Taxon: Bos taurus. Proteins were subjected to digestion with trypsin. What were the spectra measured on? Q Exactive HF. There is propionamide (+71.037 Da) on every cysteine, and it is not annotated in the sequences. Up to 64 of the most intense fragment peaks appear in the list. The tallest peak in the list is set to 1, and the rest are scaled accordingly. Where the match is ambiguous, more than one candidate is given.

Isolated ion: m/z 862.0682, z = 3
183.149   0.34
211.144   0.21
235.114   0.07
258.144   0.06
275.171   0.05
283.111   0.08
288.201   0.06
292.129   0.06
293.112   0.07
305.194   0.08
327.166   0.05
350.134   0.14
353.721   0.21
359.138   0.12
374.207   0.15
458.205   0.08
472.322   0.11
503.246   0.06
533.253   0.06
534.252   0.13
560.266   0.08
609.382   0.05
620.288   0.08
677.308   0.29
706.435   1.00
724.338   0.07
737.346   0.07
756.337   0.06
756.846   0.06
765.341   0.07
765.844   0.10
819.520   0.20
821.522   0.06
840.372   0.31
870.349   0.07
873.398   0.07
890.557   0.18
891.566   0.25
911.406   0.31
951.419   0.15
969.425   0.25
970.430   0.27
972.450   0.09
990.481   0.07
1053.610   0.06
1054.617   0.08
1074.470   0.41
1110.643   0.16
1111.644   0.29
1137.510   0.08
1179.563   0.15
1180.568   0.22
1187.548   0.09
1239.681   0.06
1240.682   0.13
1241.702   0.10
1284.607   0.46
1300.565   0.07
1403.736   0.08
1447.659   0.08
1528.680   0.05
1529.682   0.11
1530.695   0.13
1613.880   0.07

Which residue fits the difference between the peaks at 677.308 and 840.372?
Gap 163.064: tyrosine (Y), residue mass 163.063.

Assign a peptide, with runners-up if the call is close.
1) SAMSVQSSLVM[+15.9949]YPIYAYGSEEQK [high, 99%]

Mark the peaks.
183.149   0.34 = unassigned
211.144   0.21 = unassigned
235.114   0.07 = unassigned
258.144   0.06 = y2-NH3
275.171   0.05 = y2
283.111   0.08 = unassigned
288.201   0.06 = unassigned
292.129   0.06 = internal AYG
293.112   0.07 = unassigned
305.194   0.08 = unassigned
327.166   0.05 = unassigned
350.134   0.14 = unassigned
353.721   0.21 = unassigned
359.138   0.12 = b4-H2O
374.207   0.15 = internal YPI
458.205   0.08 = b5-H2O
472.322   0.11 = unassigned
503.246   0.06 = unassigned
533.253   0.06 = y4
534.252   0.13 = unassigned
560.266   0.08 = unassigned
609.382   0.05 = unassigned
620.288   0.08 = y5
677.308   0.29 = y6
706.435   1.00 = unassigned
724.338   0.07 = y12++
737.346   0.07 = unassigned
756.337   0.06 = unassigned
756.846   0.06 = unassigned
765.341   0.07 = unassigned
765.844   0.10 = unassigned
819.520   0.20 = unassigned
821.522   0.06 = unassigned
840.372   0.31 = y7
870.349   0.07 = unassigned
873.398   0.07 = b9-H2O
890.557   0.18 = unassigned
891.566   0.25 = unassigned
911.406   0.31 = y8
951.419   0.15 = unassigned
969.425   0.25 = unassigned
970.430   0.27 = unassigned
972.450   0.09 = unassigned
990.481   0.07 = b10
1053.610   0.06 = unassigned
1054.617   0.08 = unassigned
1074.470   0.41 = y9
1110.643   0.16 = unassigned
1111.644   0.29 = unassigned
1137.510   0.08 = b11
1179.563   0.15 = unassigned
1180.568   0.22 = unassigned
1187.548   0.09 = y10
1239.681   0.06 = unassigned
1240.682   0.13 = unassigned
1241.702   0.10 = unassigned
1284.607   0.46 = y11
1300.565   0.07 = unassigned
1403.736   0.08 = unassigned
1447.659   0.08 = y12
1528.680   0.05 = unassigned
1529.682   0.11 = unassigned
1530.695   0.13 = unassigned
1613.880   0.07 = unassigned